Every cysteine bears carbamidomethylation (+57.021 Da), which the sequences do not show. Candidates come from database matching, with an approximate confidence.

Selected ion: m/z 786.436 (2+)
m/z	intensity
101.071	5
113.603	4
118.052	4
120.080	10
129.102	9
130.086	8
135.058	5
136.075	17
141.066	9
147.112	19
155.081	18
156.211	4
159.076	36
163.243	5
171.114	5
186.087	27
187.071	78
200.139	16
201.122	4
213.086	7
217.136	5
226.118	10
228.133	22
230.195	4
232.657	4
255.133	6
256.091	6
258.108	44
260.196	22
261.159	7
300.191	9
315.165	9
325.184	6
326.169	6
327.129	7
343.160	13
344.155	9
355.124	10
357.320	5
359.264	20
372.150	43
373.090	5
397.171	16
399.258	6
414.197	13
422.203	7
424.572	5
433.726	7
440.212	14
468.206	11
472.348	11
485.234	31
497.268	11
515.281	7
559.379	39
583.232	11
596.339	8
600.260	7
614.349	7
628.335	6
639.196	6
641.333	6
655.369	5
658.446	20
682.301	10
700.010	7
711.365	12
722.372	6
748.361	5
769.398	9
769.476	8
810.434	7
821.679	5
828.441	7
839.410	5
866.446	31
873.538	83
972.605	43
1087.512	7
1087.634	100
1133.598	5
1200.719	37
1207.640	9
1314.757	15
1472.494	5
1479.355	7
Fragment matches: 147.11 (y1) | 260.20 (y2) | 359.26 (y3) | 472.35 (y4) | 559.38 (y5) | 658.45 (y6) | 873.54 (y8) | 972.61 (y9) | 1087.63 (y10) | 1200.72 (y11) | 1314.76 (y12) | 187.07 (b2) | 258.11 (b3) | 372.15 (b4) | 485.23 (b5) | 600.26 (b6) | 129.10 (y1-H2O) | 130.09 (y1-NH3) | 769.48 (y7-NH3) | 355.12 (b4-NH3) | 468.21 (b5-NH3) | 583.23 (b6-NH3) | 682.30 (b7-NH3) | 159.08 (a2) | 344.16 (a4) | 186.09 (internal AN) | 200.14 (internal NL-CO) | 201.12 (internal SL) | 228.13 (internal NL) | 300.19 (internal VSL) | 315.17 (internal VSQ) | 343.16 (internal NLD) | 399.26 (internal VSLV) | 414.20 (internal ANLD) | 101.07 (immonium Q)
Ranked matches:
* DAANLDVSQVSLVLK [0.99]
Bonds covered: 12 of 14; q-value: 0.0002; Protein match: Dihydrolipoamide acetyltransferase component of pyruvate dehydrogenase complex (LOC116290734, A0A6P8HFB4); Position in protein: 355-369; Neutral mass: 1570.857 Da; Residues the ladder does not order: D1-A2, S8-Q9

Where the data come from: The biological material was derived from Actinia fragacea. Sample conditions: material: nematocysts; extract: SDT buffer protein extract, trypsin digest. Protein digestion was performed with trypsin. The instrument was Q Exactive HF.